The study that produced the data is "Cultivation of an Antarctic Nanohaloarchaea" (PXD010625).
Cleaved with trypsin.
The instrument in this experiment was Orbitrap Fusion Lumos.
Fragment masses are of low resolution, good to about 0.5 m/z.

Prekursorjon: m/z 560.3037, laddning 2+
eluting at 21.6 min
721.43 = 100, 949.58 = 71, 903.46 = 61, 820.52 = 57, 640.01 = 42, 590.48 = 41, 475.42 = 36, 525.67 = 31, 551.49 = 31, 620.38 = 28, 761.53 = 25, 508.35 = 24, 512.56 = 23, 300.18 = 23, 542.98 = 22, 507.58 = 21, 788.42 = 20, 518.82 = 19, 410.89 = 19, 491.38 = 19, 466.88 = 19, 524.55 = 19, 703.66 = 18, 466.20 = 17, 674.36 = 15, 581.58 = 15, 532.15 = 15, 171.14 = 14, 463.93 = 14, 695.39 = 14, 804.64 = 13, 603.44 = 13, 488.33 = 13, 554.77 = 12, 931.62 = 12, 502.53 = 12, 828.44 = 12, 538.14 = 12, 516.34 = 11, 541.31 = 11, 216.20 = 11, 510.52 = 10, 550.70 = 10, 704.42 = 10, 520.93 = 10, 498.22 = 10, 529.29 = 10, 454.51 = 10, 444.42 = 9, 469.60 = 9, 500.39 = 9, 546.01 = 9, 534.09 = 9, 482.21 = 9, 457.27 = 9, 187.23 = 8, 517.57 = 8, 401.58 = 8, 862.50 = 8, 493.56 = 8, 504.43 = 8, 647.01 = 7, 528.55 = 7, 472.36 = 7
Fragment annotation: 171.14 = b2, 300.18 = b3, 410.89 = y7^2+, 472.36 = a5, 475.42 = y8^2+, 491.38 = y4, 500.39 = b5, 551.49 = prec-H2O^2+, 620.38 = y5, 721.43 = y6, 820.52 = y7, 949.58 = y8
Match: GIEVTESKTR
Assignment confidence: 0.99
Formula: C46H82N14O18
Calculated mass: 1118.5932 Da
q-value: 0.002